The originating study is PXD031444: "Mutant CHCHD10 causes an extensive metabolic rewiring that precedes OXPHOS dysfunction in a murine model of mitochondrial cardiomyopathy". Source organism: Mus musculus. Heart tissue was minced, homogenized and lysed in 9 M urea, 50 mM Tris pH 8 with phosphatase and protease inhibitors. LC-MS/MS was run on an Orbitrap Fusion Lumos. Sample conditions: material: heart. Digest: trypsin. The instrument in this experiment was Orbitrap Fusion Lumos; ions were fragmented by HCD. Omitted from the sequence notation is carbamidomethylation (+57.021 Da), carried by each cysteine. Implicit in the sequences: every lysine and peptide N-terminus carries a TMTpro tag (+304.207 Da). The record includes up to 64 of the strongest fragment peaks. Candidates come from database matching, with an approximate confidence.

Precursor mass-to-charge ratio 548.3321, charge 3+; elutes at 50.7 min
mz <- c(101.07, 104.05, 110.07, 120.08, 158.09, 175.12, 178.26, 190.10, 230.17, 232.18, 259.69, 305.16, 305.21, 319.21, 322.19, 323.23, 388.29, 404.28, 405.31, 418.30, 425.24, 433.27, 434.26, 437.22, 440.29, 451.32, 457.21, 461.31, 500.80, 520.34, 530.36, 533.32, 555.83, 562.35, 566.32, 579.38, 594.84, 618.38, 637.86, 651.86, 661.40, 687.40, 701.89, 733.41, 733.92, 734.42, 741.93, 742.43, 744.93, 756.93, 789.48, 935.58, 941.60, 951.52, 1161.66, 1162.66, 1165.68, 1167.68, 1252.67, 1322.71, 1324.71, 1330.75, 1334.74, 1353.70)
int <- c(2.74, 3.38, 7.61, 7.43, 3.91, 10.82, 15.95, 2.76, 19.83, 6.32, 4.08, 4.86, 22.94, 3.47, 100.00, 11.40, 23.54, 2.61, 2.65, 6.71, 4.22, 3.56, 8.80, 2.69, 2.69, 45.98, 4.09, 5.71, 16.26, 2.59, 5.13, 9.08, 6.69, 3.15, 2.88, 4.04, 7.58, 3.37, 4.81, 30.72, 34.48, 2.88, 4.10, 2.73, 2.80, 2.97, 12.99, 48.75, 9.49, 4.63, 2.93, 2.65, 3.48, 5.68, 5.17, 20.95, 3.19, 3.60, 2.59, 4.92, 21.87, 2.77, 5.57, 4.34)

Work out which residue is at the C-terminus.
Arginine (R)

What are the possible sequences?
1. IDKQIDFR: 95%

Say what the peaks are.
[(101.07, "imm Q"), (120.08, "imm F"), (158.09, "y1-17"), (175.12, "y1"), (305.16, "y2-17"), (305.21, "cleaved tag"), (322.19, "y2"), (418.30, "b1"), (437.22, "y3"), (533.32, "b2"), (555.83, "y6(2+)"), (661.40, "b6(2+)"), (789.48, "internal-DKQI")]

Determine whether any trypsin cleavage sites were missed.
Cleavage did not occur after K3; the total is 1.

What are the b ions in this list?
b1, b2 and b6.

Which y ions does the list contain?
y1, y2, y3 and y6.

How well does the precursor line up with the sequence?
+2.8 ppm, based on a calculated m/z of 548.3306.